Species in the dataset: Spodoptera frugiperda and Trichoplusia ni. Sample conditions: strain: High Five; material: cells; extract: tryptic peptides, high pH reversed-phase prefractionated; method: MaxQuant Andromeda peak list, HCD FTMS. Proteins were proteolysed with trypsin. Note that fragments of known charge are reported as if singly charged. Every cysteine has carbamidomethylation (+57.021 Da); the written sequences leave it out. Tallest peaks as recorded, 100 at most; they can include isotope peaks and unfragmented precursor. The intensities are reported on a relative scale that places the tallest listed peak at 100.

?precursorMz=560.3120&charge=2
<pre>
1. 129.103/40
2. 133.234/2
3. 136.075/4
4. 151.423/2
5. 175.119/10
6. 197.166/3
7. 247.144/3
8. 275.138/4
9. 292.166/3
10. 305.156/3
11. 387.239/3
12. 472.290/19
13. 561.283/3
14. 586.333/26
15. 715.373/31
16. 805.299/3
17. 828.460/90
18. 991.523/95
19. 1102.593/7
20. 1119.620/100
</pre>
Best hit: KYLENPSIR, secure, 99%
PTMs: none
Molecular formula: C50H82N14O15
Mass error: +0.9 ppm
From protein: ATP-dependent RNA helicase (LOC113502953, A0A7E5WII5)
Position in protein: 309-317
Organism: Trichoplusia ni
Stretches of unproven order: P6-I8
Annotated peaks:
* 175.119 = y1+
* 472.290 = y4+
* 586.333 = y5+
* 715.373 = y6+
* 828.460 = y7+
* 991.523 = y8+
* 292.166 = b2+
* 275.138 = b2-NH3+
* 387.239 = b3-H2O+
* 1119.620 = precursor+
* 136.075 = immonium Y